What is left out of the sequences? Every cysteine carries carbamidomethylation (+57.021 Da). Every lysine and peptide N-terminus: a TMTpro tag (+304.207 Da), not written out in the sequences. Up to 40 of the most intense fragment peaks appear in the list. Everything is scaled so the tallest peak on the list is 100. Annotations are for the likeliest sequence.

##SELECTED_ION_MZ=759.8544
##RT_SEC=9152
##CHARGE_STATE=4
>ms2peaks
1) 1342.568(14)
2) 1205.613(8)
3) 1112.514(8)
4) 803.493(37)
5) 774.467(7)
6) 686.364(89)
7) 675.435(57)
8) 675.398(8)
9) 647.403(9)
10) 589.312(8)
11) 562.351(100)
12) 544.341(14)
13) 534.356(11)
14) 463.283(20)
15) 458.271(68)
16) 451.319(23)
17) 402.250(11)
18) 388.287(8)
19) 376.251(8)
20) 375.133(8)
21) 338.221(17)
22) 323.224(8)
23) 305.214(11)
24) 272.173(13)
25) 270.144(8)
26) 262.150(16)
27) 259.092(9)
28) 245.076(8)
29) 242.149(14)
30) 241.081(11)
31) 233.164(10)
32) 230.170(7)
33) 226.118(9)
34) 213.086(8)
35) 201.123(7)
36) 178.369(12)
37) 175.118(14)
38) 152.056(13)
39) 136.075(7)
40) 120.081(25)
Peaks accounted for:
m/z 175.12: y1 +R
m/z 262.15: y2 +S
m/z 458.27: y4 +PV
m/z 589.31: y5 +M
m/z 686.36: y6 +P
m/z 376.25: b1 +A
m/z 463.28: b2 +S
m/z 562.35: b3 +V
m/z 675.44: b4 +L
m/z 803.49: b5 +Q
m/z 1112.51: y10-H3PO4
m/z 1342.57: y12-H3PO4
m/z 544.34: b3-H2O
m/z 1205.61: b9-H2O
m/z 534.36: a3
m/z 201.12: internal SI
m/z 226.12: internal QP
m/z 242.15: internal LQ
m/z 375.13: internal QMD
m/z 120.08: immonium F
m/z 305.21: cleaved tag
Top candidate: ASVLQMDSSIFLDDDS[Phospho]NQPMPVSR
Estimated confidence: fairly high
Other contenders: ASVLQMDS[Phospho]SIFLDDDSNQPMPVSR - very low; ASVLQMDSS[Phospho]IFLDDDSNQPMPVSR - very low
These differ only in where the modification sits.
Mods: phosphorylation on S16
Elemental formula: C119[13C]7H204N31[15N]2O47PS2
Calculated mass: 3035.3942 Da
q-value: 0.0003
Precursor neutral mass: 3035.388 Da
Residues whose order the peaks leave open: M6-Q18, P21-V22

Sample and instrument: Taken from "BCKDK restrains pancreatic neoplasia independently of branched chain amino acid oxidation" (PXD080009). The sample was taken from Mus musculus. Pancreas ground under liquid nitrogen, lysed with SDC, S-trap tryptic digestion, TMTpro 16-plex labelling, Fe-NTA phosphopeptide enrichment, nanoLC Orbitrap Fusion Lumos with FAIMS, DDA hrMS2. Sample details: material: pancreas tissue; extract: phosphopeptide enrichment (Fe-NTA). Protease used: trypsin. Tandem mass spectra were obtained on Orbitrap Fusion Lumos by means of HCD fragmentation.